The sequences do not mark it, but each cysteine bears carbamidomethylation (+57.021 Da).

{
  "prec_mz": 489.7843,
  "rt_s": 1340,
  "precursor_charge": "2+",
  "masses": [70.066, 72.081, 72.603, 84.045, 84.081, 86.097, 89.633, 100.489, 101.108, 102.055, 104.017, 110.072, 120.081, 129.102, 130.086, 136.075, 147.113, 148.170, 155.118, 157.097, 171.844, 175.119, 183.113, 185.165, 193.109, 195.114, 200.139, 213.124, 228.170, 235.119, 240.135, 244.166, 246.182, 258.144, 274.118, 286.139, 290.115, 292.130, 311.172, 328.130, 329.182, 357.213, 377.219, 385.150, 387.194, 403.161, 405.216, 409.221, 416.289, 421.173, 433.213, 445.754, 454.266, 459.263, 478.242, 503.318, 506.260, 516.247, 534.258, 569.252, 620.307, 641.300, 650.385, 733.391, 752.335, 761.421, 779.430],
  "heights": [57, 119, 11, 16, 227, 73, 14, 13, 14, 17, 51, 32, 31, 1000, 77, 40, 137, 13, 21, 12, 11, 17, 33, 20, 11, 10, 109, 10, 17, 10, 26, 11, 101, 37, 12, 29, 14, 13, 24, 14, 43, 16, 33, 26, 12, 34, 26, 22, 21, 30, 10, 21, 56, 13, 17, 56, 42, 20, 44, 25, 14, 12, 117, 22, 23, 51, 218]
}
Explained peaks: y1 = 147.11 | y2 = 246.18 | y4 = 416.29 | y5 = 503.32 | y6 = 650.39 | y7 = 779.43 | y8²⁺ = 454.27 | b2 = 200.14 | b3 = 329.18 | b6 = 620.31 | b7 = 733.39 | y1-H2O = 129.10 | y1-NH3 = 130.09 | y2-H2O = 228.17 | y7-H2O = 761.42 | y8-NH3²⁺ = 445.75 | b2-NH3 = 183.11 | b3-H2O = 311.17 | int(SGI-H2O) = 240.14 | int(SGI) = 258.14 | int(FSG-H2O) = 274.12 | int(FSG) = 292.13 | int(SGIV) = 357.21 | int(KEF) = 405.22 | int(EFSG) = 421.17 | imm(V) = 72.08 | imm(E-H2O) = 84.05 | imm(K-NH3) = 84.08 | imm(L/I) = 86.10 | imm(K) = 101.11 | imm(E) = 102.06 | imm(F) = 120.08
Peptide matches:
1. AKEFSGIVK (confidence 0.99)
Modifications: none | Molecular formula: C45H75N11O13 | Theoretical neutral mass: 977.5546 Da | Share of listed intensity explained: 79% | Neutral mass: 977.554 Da

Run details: organism=Trichuris suis. Digest: trypsin. Instrument | Q Exactive.